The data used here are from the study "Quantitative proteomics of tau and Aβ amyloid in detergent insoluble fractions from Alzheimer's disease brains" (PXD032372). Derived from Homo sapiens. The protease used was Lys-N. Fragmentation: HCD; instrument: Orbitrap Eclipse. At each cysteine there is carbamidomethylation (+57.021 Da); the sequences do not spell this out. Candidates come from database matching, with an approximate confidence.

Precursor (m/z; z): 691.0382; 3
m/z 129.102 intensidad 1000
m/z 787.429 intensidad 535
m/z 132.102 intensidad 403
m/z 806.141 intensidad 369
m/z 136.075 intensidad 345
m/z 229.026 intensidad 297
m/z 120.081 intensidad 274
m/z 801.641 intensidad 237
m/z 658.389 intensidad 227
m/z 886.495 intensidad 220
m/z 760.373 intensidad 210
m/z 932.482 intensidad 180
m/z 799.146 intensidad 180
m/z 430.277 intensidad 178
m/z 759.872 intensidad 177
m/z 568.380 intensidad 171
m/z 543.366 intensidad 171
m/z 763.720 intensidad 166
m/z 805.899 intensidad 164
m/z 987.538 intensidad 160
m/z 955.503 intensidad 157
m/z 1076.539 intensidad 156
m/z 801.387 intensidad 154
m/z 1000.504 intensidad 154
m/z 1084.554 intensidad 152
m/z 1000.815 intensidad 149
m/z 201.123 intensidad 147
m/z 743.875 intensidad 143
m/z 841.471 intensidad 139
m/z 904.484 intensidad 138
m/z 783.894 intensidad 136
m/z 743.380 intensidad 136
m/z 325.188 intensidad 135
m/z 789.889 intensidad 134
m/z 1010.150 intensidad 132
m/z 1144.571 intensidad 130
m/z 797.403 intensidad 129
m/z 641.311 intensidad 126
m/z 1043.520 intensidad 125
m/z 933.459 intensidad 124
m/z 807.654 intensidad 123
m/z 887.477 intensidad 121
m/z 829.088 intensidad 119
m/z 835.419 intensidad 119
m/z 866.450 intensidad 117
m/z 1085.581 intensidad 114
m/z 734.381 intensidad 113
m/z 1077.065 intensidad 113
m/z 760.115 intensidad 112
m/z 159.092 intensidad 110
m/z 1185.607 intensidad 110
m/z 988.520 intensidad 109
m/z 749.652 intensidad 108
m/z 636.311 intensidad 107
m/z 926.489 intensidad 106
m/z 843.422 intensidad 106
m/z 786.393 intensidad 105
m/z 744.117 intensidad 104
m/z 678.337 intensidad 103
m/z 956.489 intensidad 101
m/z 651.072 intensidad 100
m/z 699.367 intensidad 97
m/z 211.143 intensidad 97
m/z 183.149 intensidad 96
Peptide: KGVGIISEGNETVEDIAARL [0.99]
Elemental formula: C88H151N25O32
Calculated mass: 2070.0957 Da
Error: -1.4 ppm
Cleavages seen: 10 of 19
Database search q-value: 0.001
Residues whose order the peaks leave open: K1-I6, S7-G9, A17-R19
Fragment ions: 787.43 -> y7 | 132.10 -> y1 | 658.39 -> y6 | 886.50 -> y8 | 430.28 -> y4 | 568.38 -> b6 | 543.37 -> y5 | 987.54 -> y9 | 955.50 -> b10 | 1084.55 -> b11 | 841.47 -> b9 | 325.19 -> b4-NH3 | 1185.61 -> b12